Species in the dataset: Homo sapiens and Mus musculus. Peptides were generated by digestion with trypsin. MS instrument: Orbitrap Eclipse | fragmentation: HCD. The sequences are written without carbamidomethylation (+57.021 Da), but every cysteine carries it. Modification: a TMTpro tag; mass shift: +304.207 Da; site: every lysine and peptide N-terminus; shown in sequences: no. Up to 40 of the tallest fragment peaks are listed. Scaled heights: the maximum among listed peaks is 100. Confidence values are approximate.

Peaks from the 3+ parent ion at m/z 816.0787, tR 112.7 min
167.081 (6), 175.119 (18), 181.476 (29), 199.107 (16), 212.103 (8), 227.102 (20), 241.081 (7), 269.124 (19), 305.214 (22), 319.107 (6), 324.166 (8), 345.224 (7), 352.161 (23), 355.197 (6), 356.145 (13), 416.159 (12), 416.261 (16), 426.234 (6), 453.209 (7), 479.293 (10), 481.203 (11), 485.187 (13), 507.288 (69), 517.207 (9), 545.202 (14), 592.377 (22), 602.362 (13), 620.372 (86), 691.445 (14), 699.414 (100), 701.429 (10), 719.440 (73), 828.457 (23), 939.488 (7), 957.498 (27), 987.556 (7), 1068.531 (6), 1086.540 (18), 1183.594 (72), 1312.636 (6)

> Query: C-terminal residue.
Arginine, written R.

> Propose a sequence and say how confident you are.
W[+15.9949]IVPGGGM[+15.9949]EPEEEPSVAAVR
Confidence: 85%
Next best: W[+15.9949]IVP[+15.9949]GGGMEPEEEPSVAAVR - 5%
Localization is not certain.

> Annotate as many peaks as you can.
175.119 (y1), 199.107 (internal EP-CO), 212.103 (internal PGG), 227.102 (internal EP), 269.124 (internal PGGG), 305.214 (tag ion), 319.107 (internal GGGM[+15.9949]), 345.224 (y3), 355.197 (internal PSVA), 356.145 (internal EPE), 416.159 (internal PGGGM[+15.9949]), 416.261 (y4), 426.234 (internal PSVAA), 479.293 (a1), 485.187 (internal EPEE), 507.288 (b1), 545.202 (internal PGGGM[+15.9949]E), 592.377 (a2), 602.362 (y6), 620.372 (b2), 691.445 (a3), 699.414 (y7), 701.429 (b3-H2O), 719.440 (b3), 828.457 (y8), 939.488 (y9-H2O), 957.498 (y9), 987.556 (b7), 1068.531 (y10-H2O), 1086.540 (y10), 1183.594 (y11), 1312.636 (y12)